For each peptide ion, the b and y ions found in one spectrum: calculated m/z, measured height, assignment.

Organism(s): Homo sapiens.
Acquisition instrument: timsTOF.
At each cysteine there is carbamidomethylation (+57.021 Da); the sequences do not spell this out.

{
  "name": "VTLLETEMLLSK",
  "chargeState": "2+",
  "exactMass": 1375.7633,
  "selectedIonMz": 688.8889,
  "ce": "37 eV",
  "mz_values": [347.229, 427.292, 460.313, 556.334, 591.353, 657.382, 720.396, 786.424, 821.444, 950.486, 1063.570, 1176.654, 1277.702],
  "intensity_values": [71.9, 100.0, 77.2, 91.2, 17.5, 64.9, 42.1, 15.8, 70.2, 77.2, 50.9, 86.0, 35.1],
  "ion": ["y3", "b4", "y4", "b5", "y5", "b6", "y6", "b7", "y7", "y8", "y9", "y10", "y11"]
}

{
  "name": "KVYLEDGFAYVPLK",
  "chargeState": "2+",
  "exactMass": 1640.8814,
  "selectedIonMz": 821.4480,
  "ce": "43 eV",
  "mz_values": [357.250, 391.234, 456.318, 504.318, 633.361, 748.388, 837.487, 1285.646],
  "intensity_values": [26.7, 52.5, 72.5, 53.3, 100.0, 32.5, 50.8, 15.0],
  "ion": ["y3", "b3", "y4", "b4", "b5", "b6", "y7", "b11"]
}

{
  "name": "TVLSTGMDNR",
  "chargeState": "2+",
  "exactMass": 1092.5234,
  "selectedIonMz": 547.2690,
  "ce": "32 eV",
  "mz_values": [289.162, 592.251, 693.298, 780.331, 893.415, 919.419],
  "intensity_values": [77.1, 57.1, 42.8, 100.0, 88.6, 40.9],
  "ion": ["y2", "y5", "y6", "y7", "y8", "b9"]
}

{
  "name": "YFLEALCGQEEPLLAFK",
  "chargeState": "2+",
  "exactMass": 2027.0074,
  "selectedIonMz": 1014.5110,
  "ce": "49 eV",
  "mz_values": [294.181, 311.139, 365.218, 424.223, 553.266, 624.303, 688.439, 737.387, 817.482, 897.417, 1131.604, 1291.635, 1340.583, 1404.719, 1475.756],
  "intensity_values": [100.0, 67.0, 11.9, 99.1, 41.3, 45.9, 37.6, 57.8, 56.0, 58.7, 43.1, 52.3, 47.7, 18.3, 96.3],
  "ion": ["y2", "b2", "y3", "b3", "b4", "b5", "y6", "b6", "y7", "b7", "y10", "y11", "b11", "y12", "y13"]
}

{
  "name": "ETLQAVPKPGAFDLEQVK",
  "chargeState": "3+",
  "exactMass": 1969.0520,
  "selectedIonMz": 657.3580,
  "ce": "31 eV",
  "mz_values": [344.182, 472.240, 503.282, 543.277, 552.290, 616.338, 616.366, 642.346, 664.864, 714.398, 731.393, 749.917, 813.946, 870.488, 878.462, 949.499, 1103.573, 1328.721],
  "intensity_values": [41.2, 44.8, 21.2, 50.9, 57.0, 49.1, 28.5, 31.5, 54.0, 28.5, 27.9, 100.0, 26.7, 36.4, 40.6, 14.6, 25.5, 15.8],
  "ion": ["b3", "b4", "y4", "b5", "y10^2", "y11^2", "y5", "b6", "y12^2", "y13^2", "y6", "y14^2", "y15^2", "y16^2", "y7", "y8", "y10", "y12"]
}